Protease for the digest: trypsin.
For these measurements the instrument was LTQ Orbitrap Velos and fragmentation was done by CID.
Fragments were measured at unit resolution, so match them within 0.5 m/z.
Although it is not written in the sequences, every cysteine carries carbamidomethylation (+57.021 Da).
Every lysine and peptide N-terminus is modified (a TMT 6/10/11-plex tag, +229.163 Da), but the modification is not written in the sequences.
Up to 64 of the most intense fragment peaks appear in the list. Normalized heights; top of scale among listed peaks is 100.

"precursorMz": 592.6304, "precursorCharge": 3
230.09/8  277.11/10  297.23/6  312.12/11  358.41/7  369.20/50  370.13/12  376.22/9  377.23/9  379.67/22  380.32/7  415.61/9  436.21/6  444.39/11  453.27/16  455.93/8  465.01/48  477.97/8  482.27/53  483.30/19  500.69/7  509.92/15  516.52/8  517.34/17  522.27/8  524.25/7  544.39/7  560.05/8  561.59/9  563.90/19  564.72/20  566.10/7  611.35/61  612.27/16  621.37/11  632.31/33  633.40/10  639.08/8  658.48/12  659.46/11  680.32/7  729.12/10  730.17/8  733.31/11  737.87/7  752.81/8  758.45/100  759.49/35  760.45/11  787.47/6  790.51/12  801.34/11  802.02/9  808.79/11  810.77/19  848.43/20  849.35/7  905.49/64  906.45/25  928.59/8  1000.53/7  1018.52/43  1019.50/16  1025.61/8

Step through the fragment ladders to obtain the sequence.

For precursor m/z 592.6304 and charge 3+: neutral mass 1774.869 Da.

Stepping through the y ions from the C-terminus, beginning from water plus a proton (19.018):
y2 312.12: +293.10 = a gap that could be H + R
y3 369.20: +57.08 = G
y4 482.27: +113.07 = L/I
y5 611.35: +129.08 = E
y6 758.45: +147.10 = F
y8 928.59: +170.14 = a gap that could be A + V, or G + L/I
From the last y ion up to MH+: 847.29 = a gap (residues unknown)

b ladder as read from the N-terminus, with a proton (1.007) as the base:
b 517.34: +516.33 = a gap that could be M + R, or T + W, after taking off the terminal +229.16
b 632.31: +114.97 = D
b 733.31: +101.00 = T
b 848.43: +115.12 = D
b 905.49: +57.06 = G
b 1018.52: +113.03 = L/I

So far the sequence reads (516.33 Da)DTDGLFELG(293.10 Da), with masses in place of the unread parts. Read L as L or I.

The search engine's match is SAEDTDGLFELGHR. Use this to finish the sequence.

516.33: (tmt)-SAE, 516.275 by calculation
293.10: HR, 293.160 by calculation
Whole peptide: calculated 1774.869 Da, measured 1774.869.

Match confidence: secure, 99%
Fragment ions:
- 312.12: y2
- 369.20: y3
- 370.13: y3 13C
- 436.21: y7(2+)
- 444.39: b7-H2O(2+)
- 453.27: b7(2+)
- 455.93: y8-H2O(2+)
- 465.01: y8(2+)
- 482.27: y4
- 483.30: y4 13C
- 500.69: b8-H2O(2+)
- 509.92: b8(2+)
- 517.34: b3
- 522.27: y9(2+)
- 611.35: y5
- 612.27: y5 13C
- 621.37: y11-H2O(2+)
- 632.31: b4
- 633.40: b4 13C
- 733.31: b5
- 758.45: y6
- 759.49: y6 13C
- 801.34: b13(2+)
- 848.43: b6
- 849.35: b6 13C
- 905.49: b7
- 906.45: b7 13C
- 928.59: y8
- 1000.53: b8-H2O
- 1018.52: b8
- 1019.50: b8 13C
- 1025.61: y9-H2O